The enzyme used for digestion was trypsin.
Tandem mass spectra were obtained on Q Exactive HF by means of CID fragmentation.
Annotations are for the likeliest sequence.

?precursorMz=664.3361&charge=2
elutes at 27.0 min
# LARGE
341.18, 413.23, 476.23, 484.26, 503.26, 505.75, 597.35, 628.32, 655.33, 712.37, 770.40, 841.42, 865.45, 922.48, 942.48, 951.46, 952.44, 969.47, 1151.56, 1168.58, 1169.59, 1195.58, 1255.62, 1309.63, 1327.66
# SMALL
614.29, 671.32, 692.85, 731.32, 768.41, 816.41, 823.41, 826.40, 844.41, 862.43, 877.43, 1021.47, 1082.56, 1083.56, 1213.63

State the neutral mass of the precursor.
The calculation (m/z − 1.00728) × 2 returns 1326.658 Da.

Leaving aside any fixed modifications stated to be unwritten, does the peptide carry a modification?
None.

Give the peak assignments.
341.18 -> b4-H2O; 413.23 -> y3; 476.23 -> y8-H2O^2; 484.26 -> y4; 597.35 -> y5; 655.33 -> precursor-H2O^2; 712.37 -> y6; 731.32 -> b7; 816.41 -> a8; 823.41 -> y7-H2O; 826.40 -> b8-H2O; 841.42 -> y7; 844.41 -> b8; 951.46 -> y8-H2O; 952.44 -> y8-NH3; 969.47 -> y8; 1082.56 -> y9; 1083.56 -> y9 iso1; 1151.56 -> y10-H2O; 1169.59 -> y10; 1327.66 -> precursor

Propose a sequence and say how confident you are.
ASSLQEDLAHTR, probability 99%

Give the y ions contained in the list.
y3, y4, y5, y6, y7, y8, y9 and y10.